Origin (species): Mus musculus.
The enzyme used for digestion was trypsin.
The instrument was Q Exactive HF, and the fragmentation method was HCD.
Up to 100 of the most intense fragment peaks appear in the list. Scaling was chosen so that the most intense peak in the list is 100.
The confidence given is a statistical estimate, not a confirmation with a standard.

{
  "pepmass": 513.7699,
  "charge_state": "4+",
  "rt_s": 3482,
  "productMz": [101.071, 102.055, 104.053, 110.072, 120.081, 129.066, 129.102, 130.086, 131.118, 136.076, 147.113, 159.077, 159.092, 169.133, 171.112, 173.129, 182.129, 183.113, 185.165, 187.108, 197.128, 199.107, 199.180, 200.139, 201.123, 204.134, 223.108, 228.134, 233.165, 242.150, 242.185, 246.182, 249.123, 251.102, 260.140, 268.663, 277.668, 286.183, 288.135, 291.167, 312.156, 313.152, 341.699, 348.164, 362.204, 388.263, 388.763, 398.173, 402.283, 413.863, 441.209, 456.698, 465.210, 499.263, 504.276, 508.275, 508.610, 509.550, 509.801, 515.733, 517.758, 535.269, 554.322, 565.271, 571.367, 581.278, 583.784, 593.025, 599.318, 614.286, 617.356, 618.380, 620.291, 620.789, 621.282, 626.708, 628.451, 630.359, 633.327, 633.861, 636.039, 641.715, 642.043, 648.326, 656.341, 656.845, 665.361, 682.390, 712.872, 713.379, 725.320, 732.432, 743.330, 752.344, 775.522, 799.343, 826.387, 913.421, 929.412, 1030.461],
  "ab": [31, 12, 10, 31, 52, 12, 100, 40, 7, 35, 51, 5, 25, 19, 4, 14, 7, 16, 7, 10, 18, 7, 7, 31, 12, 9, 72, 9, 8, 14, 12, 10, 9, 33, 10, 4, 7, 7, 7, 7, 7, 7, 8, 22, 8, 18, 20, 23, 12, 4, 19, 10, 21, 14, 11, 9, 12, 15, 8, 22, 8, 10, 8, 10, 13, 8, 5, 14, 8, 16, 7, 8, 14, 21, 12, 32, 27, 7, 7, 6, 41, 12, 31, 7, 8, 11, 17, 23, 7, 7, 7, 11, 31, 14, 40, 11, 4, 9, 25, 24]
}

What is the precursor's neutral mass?
A neutral mass of 2051.050 Da follows from (m/z − 1.00728) × 4.

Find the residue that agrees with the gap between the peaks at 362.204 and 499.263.
Gap: 137.059 | Match: histidine (H) | Residue mass: 137.059

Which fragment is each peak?
147.11 y1 +K, 204.13 y2 +G, 291.17 y3 +S, 362.20 y4 +A, 499.26 y5 +H, 614.29 y6 +D, 743.33 y7 +E, 929.41 y8 +W, 465.21 y8^2, 1030.46 y9 +T, 515.73 y9^2, 565.27 y10^2 +V, 242.19 b2 +KL, 554.32 b5 +PTN, 277.67 b5^2, 682.39 b6 +Q, 341.70 b6^2, 129.10 y1-H2O, 130.09 y1-NH3, 187.11 y2-NH3, 725.32 y7-H2O, 456.70 y8-NH3^2, 620.29 y11-H2O^2, 620.79 y11-NH3^2, 268.66 b5-H2O^2, 665.36 b6-NH3, 313.15 PTN internal, 441.21 PTNQ internal, 101.07 imm Q, 102.06 imm E, 110.07 imm H, 159.09 imm W

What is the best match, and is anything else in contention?
KLPTNQLQVTWEDHASGK
Match confidence: high
Further peaks fit a co-eluting peptide: SYFLIVRK (2+, m/z 513.31): 251.10 b2, 398.17 b3, 402.28 y3, 628.45 y5, 775.52 y6